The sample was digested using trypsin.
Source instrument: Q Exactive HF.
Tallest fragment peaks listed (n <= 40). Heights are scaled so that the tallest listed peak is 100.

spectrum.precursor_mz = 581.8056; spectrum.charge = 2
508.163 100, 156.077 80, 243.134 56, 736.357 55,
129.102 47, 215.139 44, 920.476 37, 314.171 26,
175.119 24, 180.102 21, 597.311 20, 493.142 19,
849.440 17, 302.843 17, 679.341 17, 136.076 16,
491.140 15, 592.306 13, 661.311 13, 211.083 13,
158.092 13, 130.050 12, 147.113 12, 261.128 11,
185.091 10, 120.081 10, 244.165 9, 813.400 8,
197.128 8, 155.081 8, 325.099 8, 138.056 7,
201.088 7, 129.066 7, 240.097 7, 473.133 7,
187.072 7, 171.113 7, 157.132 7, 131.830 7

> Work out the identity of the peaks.
158.092 y1-NH3; 175.119 y1; 215.139 a2; 243.134 b2; 314.171 b3; 592.306 y6; 679.341 y7; 736.357 y8; 849.440 y9; 920.476 y10

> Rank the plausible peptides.
* IEALGSSSGSVR (confident)

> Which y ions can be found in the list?
y1, y6, y7, y8, y9 and y10.

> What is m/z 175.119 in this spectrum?
The m/z 175.119 peak is y1, meaning the last residue (R), charge 1+.